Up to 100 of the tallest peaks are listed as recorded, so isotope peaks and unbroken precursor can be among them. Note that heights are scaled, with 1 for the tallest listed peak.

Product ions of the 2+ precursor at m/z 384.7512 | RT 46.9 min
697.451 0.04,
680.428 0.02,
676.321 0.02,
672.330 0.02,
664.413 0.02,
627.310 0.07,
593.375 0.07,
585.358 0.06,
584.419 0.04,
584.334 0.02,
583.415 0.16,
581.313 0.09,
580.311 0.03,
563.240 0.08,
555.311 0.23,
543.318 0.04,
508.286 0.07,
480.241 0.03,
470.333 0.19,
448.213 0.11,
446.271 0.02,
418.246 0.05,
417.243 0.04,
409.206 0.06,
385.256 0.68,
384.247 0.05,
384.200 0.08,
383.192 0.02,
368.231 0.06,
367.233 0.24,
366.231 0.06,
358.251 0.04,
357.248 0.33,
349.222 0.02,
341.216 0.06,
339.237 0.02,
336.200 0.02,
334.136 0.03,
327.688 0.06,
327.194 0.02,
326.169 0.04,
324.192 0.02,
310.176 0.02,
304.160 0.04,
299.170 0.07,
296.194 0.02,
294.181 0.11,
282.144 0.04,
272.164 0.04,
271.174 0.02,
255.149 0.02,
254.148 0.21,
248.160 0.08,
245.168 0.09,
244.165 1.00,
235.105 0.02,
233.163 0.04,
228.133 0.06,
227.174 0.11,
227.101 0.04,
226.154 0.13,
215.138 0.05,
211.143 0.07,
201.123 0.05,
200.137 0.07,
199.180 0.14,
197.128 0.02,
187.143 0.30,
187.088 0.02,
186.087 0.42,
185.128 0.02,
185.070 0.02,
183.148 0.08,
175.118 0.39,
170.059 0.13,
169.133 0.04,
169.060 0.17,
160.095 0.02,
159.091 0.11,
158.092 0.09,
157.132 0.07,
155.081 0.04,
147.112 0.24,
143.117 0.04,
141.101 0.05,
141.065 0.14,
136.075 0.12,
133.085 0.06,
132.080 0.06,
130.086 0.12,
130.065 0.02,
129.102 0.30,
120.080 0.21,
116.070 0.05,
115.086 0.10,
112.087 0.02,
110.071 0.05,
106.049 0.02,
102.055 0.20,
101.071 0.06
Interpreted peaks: 147.112: y1, 244.165: y2, 357.248: y3, 470.333: y4, 583.415: y5, 697.451: y6, 186.087: b2, 299.170: b3, 129.102: y1-H2O, 130.086: y1-NH3, 226.154: y2-H2O, 339.237: y3-H2O, 680.428: y6-NH3, 169.060: b2-NH3, 282.144: b3-NH3, 158.092: a2, 271.174: a3, 341.216: internal NII, 187.088: b2 13C, 245.168: y2 13C, 358.251: y3 13C, 584.419: y5 13C
Plausible peptides: {"ANIILPK": "99%"}
Modifications: none | Monoisotopic mass: 767.4905 Da | Intensity explained: 37% | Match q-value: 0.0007 | Protein match: Uncharacterized protein (VC_0165, Q9KVI1) | Position in protein: 271-277 | Neutral mass: 767.488 Da | Stretches of unproven order: none

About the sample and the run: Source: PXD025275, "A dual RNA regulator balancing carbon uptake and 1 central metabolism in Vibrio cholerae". This sample is of Vibrio cholerae O1 biovar El Tor str. N16961 origin. Sample conditions: material: cell lysate immunoprecipitate; genotype: wild type with SPA-tagged vcdP over-expression plasmid; treatment: anti-FLAG pull-down; medium: LB; time: mid-log phase. Protein cleavage by trypsin. Mass spectrometer: Q Exactive Plus. Fragmentation method: HCD.